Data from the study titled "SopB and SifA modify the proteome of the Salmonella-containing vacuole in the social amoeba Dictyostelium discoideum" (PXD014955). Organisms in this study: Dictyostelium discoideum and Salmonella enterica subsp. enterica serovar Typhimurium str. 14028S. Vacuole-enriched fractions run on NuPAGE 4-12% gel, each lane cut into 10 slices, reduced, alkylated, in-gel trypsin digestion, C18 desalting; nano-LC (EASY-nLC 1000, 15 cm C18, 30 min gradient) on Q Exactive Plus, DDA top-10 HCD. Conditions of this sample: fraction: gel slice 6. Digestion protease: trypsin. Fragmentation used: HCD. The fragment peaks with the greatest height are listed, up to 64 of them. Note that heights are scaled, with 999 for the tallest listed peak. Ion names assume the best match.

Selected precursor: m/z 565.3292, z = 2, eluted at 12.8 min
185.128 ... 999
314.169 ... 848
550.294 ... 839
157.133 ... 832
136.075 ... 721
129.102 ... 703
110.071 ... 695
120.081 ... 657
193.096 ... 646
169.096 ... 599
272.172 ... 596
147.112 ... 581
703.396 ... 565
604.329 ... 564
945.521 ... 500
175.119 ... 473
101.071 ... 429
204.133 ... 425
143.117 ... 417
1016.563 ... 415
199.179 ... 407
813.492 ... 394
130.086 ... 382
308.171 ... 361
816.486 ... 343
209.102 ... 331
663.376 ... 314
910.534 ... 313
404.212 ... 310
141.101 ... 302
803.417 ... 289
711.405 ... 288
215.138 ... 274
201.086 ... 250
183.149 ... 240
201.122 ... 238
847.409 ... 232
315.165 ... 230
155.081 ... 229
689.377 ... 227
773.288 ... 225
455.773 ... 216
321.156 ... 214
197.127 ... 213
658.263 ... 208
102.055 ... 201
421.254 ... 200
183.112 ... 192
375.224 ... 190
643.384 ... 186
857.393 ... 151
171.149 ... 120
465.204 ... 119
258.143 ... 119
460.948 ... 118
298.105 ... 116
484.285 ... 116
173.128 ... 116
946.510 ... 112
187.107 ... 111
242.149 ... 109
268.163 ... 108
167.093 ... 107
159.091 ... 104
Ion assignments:
m/z 102.055: imm. E
m/z 129.102: y1-H2O
m/z 130.086: y1-NH3
m/z 147.112: y1
m/z 157.133: a2
m/z 185.128: b2
m/z 314.169: b3
m/z 315.165: y2-H2O
m/z 404.212: y3
m/z 604.329: y5
m/z 703.396: y6
m/z 816.486: y7
m/z 945.521: y8
m/z 1016.563: y9
Putative IDs:
#1 IAEIVSLAE[Carbamidomethyl]K (confidence 75%)
Measured neutral mass: 1128.644 Da